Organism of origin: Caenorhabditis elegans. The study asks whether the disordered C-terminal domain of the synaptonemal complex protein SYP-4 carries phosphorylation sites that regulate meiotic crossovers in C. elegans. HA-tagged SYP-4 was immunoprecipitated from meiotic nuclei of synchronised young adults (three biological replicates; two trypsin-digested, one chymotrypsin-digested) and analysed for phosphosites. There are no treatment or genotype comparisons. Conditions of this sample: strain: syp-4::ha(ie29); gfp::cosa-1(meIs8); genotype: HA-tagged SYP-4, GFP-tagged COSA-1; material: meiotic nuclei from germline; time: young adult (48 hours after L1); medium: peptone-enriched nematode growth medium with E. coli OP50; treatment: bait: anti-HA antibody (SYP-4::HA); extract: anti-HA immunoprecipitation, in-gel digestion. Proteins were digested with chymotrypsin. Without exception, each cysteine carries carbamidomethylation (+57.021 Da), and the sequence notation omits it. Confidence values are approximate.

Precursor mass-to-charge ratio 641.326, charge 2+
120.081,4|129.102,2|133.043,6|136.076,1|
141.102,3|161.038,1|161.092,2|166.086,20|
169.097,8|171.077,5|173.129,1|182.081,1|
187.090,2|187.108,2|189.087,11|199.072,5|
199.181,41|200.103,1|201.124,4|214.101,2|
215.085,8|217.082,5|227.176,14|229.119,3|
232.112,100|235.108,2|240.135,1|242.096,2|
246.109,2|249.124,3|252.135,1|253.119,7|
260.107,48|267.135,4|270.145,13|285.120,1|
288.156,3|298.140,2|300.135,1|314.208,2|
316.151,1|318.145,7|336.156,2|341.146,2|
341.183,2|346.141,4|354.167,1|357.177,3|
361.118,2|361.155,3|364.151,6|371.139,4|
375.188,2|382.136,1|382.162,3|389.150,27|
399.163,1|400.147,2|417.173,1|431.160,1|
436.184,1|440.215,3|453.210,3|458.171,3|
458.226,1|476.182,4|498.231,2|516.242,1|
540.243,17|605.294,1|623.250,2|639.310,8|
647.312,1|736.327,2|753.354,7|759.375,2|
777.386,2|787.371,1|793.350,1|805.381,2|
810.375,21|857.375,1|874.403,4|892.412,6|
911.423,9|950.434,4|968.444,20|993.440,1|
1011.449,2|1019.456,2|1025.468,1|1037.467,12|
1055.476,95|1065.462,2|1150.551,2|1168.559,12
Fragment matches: 136.076: Y immonium | 169.097: int(VS-H2O) | 173.129: int(LS-CO) | 182.081: y1+ | 187.108: int(VS) | 199.181: a2+ | 201.124: int(LS) | 227.176: b2+ | 246.109: int(SGT) | 314.208: b3+ | 436.184: y3-NH3+ | 453.210: y3+ | 540.243: y4+ | 639.310: y5+ | 736.327: y6-NH3+ | 753.354: y6+ | 793.350: y7-NH3+ | 810.375: y7+ | 911.423: y8+ | 950.434: y9-H2O+ | 968.444: y9+ | 1037.467: y10-H2O+ | 1055.476: y10+ | 1150.551: y11-H2O+ | 1168.559: y11+
Rank 1: ILSGTGNVSRDY - 0.99
Molecular formula: C54H88N16O20
Monoisotopic mass: 1280.6361 Da
Matched intensity: 43%
Bond coverage: 10 of 11
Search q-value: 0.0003
Protein match: Putative aminopeptidase W07G4.4 (lap-2, Q27245)
Protein positions: 80-91
Order not fixed by the main ion series: R10-D11